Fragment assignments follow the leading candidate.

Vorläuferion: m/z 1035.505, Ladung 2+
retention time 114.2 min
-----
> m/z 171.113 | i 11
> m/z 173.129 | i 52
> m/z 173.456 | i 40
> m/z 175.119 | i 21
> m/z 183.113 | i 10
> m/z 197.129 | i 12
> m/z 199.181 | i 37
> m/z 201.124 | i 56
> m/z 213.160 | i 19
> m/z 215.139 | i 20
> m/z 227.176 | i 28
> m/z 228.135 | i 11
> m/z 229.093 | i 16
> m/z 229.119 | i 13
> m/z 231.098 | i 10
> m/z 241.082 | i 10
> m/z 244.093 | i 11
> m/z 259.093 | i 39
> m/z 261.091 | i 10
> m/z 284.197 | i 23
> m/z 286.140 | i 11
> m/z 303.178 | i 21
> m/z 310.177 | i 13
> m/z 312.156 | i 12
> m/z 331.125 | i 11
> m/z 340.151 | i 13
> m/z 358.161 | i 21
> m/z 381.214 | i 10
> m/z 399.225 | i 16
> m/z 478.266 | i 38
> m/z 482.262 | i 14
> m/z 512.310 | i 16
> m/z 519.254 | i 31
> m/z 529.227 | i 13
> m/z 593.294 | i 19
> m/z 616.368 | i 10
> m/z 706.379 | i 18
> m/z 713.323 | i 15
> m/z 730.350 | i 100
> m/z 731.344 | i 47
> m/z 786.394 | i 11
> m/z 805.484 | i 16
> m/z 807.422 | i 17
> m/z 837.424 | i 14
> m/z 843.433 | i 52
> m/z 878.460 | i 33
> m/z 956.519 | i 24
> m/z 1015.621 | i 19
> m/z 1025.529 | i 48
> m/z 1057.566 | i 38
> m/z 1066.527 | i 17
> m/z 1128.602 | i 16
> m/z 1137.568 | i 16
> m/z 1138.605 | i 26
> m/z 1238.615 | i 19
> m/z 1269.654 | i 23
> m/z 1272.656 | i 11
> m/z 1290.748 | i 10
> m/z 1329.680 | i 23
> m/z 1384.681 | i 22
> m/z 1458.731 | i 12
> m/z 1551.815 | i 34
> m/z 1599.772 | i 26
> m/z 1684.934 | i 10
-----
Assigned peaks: 175.119 (y1), 478.266 (y4), 593.294 (y5), 706.379 (y6), 807.422 (y7), 878.460 (y8), 1025.529 (y9), 1138.605 (y10), 1269.654 (y11), 1384.681 (y12), 1599.772 (y14), 259.093 (b2), 358.161 (b3), 241.082 (b2-H2O), 340.151 (b3-H2O), 231.098 (a2), 331.125 (internal-SQD)
Proposed sequence: EEVLSQDMLFATLDTTTR [0.99]
Modified residues: none
Chemical formula: C88H144N22O33S
Backbone bonds with an ion: 13 of 17
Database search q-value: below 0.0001
Protein: GTPase HflX (hflX, D5RDR1)
Position in protein: 393-410
Residues whose order the peaks leave open: S5-Q6

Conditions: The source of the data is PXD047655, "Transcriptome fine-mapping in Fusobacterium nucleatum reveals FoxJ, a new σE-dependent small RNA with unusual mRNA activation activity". The sample material stems from Fusobacterium nucleatum subsp. nucleatum ATCC 23726. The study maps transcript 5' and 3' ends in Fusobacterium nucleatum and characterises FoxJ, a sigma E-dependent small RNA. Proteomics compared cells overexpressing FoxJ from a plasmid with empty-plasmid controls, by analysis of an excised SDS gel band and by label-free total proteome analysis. Recorded for this sample: strain: ATCC 23726; material: cells; genome: NZ_CP028109.1. Cleavage enzyme: trypsin. Spectra from Orbitrap Fusion, fragmentation method HCD.